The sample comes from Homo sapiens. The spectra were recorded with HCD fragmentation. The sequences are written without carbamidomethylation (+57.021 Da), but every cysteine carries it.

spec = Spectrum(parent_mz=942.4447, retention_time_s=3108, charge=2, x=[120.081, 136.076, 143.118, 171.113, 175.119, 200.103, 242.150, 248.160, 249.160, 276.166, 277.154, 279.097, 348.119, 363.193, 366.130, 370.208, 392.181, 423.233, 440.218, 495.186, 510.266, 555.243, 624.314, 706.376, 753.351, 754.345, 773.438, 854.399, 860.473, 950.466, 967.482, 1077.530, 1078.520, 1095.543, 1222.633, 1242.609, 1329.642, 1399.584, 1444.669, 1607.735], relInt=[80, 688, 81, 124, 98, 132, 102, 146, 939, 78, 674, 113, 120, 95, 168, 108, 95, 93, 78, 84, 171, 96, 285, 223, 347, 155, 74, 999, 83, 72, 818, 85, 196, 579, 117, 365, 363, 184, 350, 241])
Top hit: YLYDSFQLTENSFTR
Reliability: 99%
Next best: none found
Theoretical neutral mass: 1882.8737 Da; Precursor mass error: +0.6 ppm; Protein match: DNA polymerase subunit gamma-2 (POLG2, Q9UHN1); Location: 349-363; Residues whose order the peaks leave open: Y1-L2
Ion assignments:
- imm(F), 120.081
- imm(Y), 136.076
- y(1), 175.119
- int QL, 242.150
- a(2), 249.160
- y(2), 276.166
- b(2), 277.154
- int YD, 279.097
- int YDS-H2O, 348.119
- int YDS, 366.130
- int LYD, 392.181
- y(3), 423.233
- b(3), 440.218
- y(4), 510.266
- b(4), 555.243
- y(5), 624.314
- y(6), 753.351
- y(7), 854.399
- y(8), 967.482
- y(9)-H2O, 1077.530
- y(9)-NH3, 1078.520
- y(9), 1095.543
- y(10), 1242.609
- y(11), 1329.642
- y(12), 1444.669
- y(13), 1607.735